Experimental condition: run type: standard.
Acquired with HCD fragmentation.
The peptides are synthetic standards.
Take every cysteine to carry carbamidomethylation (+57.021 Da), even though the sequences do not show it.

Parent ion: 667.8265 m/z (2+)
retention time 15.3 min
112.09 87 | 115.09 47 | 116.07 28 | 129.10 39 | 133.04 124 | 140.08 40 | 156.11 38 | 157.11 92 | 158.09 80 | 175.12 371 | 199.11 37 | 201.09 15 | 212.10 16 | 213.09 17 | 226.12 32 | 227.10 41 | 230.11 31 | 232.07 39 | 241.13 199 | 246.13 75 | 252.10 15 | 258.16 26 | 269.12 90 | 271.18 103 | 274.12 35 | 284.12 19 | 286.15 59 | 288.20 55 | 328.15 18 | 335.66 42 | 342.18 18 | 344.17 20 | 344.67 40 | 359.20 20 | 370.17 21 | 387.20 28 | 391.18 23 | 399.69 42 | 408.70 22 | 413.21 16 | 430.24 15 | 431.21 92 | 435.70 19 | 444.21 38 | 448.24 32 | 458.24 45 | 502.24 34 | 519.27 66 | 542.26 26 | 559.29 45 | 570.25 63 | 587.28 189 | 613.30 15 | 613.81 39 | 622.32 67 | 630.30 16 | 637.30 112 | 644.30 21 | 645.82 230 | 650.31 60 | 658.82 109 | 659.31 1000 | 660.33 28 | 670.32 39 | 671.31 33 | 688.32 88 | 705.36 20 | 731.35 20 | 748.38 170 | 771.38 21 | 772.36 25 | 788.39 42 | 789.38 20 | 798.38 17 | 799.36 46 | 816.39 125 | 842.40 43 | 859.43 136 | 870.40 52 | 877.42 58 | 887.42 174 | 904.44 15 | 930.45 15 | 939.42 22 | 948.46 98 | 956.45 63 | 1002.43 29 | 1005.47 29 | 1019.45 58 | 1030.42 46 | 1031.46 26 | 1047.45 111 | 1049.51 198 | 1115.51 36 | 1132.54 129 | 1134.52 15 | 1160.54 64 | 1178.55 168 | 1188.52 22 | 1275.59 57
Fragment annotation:
m/z 112.09: immonium R-NH3
m/z 133.04: immonium C(cam)
m/z 157.11: y1-H2O
m/z 158.09: y1-NH3
m/z 175.12: y1
m/z 201.09: internal AE
m/z 212.10: internal TQ-H2O
m/z 230.11: internal TQ
m/z 232.07: internal AC
m/z 246.13: internal CL-CO
m/z 258.16: a2
m/z 269.12: b2-NH3
m/z 271.18: y2-NH3
m/z 274.12: internal CL
m/z 286.15: b2
m/z 288.20: y2
m/z 335.66: b6-H2O 2+
m/z 344.67: b6 2+
m/z 359.20: a3
m/z 370.17: b3-NH3
m/z 387.20: b3
m/z 399.69: b7-H2O 2+
m/z 408.70: b7 2+
m/z 431.21: y3-NH3
m/z 435.70: b8-NH3 2+
m/z 444.21: b8 2+
m/z 448.24: y3
m/z 458.24: b4
m/z 502.24: y4-NH3
m/z 519.27: y4
m/z 559.29: a5
m/z 570.25: b5-NH3
m/z 587.28: b5
m/z 630.30: y5-NH3
m/z 658.82: precursor-H2O 2+
m/z 659.31: precursor-NH3 2+
m/z 660.33: a6
m/z 670.32: b6-H2O
m/z 671.31: b6-NH3
m/z 688.32: b6
m/z 731.35: y6-NH3
m/z 748.38: y6
m/z 788.39: a7
m/z 798.38: b7-H2O
m/z 799.36: b7-NH3
m/z 816.39: b7
m/z 859.43: a8
m/z 870.40: b8-NH3
m/z 877.42: y7
m/z 887.42: b8
m/z 930.45: y8-H2O
m/z 948.46: y8
m/z 1019.45: a9
m/z 1030.42: b9-NH3
m/z 1047.45: b9
m/z 1049.51: y9
m/z 1132.54: a10
m/z 1160.54: b10
m/z 1178.55: y10
Candidate peptides: {"RETAETQACLR": 0.99}
PTMs: only the fixed ones
Precursor error: -1.8 ppm
Explained intensity: 76%
Bonds covered: 10 of 10
Measured neutral mass: 1333.638 Da
Residues the ladder does not order: none